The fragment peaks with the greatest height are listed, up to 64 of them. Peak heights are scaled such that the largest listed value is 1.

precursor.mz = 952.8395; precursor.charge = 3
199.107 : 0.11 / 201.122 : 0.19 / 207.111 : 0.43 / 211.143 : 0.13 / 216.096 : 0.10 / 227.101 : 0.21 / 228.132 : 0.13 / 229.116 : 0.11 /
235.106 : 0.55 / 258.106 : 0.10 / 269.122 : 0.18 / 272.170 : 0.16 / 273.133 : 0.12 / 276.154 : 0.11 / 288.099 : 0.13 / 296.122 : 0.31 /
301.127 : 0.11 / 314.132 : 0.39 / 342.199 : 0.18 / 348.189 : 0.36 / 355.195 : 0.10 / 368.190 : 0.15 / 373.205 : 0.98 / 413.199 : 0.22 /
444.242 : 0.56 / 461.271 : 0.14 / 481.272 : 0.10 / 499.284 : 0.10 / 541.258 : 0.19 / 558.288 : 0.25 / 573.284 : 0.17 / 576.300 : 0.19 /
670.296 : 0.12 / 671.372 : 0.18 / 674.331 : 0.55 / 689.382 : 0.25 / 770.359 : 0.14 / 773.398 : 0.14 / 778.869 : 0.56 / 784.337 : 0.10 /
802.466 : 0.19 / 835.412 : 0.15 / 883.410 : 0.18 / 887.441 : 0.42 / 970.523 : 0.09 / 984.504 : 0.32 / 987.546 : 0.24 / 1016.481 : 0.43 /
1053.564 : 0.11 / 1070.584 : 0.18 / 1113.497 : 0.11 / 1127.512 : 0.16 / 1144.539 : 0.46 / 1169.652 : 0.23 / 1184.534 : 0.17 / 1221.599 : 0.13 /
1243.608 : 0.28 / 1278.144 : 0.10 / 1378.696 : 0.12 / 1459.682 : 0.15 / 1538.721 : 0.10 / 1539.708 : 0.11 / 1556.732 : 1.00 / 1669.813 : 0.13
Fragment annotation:
- internal-PE-CO, 199.107
- internal-TV, 201.122
- a2, 207.111
- internal-IP, 211.143
- internal-PE, 227.101
- internal-LN, 228.132
- internal-LD, 229.116
- b2, 235.106
- internal-QE, 258.106
- y2, 276.154
- internal-PSE-H2O, 296.122
- internal-PSE, 314.132
- internal-LLD, 342.199
- b3, 348.189
- y3-H2O, 355.195
- y3, 373.205
- internal-PSEV, 413.199
- y4, 444.242
- b4, 461.271
- internal-PSEVQ, 541.258
- b5-H2O, 558.288
- y5, 573.284
- b5, 576.300
- internal-PSEVQE, 670.296
- b6-H2O, 671.372
- y6, 674.331
- b6, 689.382
- y14-NH3++, 770.359
- y7, 773.398
- y14++, 778.869
- b7, 802.466
- y15++, 835.412
- y8, 887.441
- b9-NH3, 970.523
- b9, 987.546
- y9, 1016.481
- b10-H2O, 1070.584
- y10-NH3, 1127.512
- y10, 1144.539
- b11-H2O, 1169.652
- y11, 1243.608
- y13, 1459.682
- y14-H2O, 1538.721
- y14-NH3, 1539.708
- y14, 1556.732
- y15, 1669.813
Possible identities: {"SFLLDLLNATVIPSEVQENVTEAPEK": "99%"}
Formula: C127H206N30O44
Monoisotopic mass: 2855.4804 Da
Mass error: +5.7 ppm
Bonds covered: 20 of 25
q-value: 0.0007
Organism: Sparus aurata
Neutral mass: 2855.497 Da
Order taken from the database: S1-F2, N8-A9, T10-V11, S14-E15, E25-K26

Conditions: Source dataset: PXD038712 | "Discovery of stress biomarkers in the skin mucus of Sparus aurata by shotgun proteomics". Origin (species): Sparus aurata. The sample: material: skin mucus; treatment: hypoxia. Protein digestion was performed with trypsin. For these measurements the instrument was Q Exactive.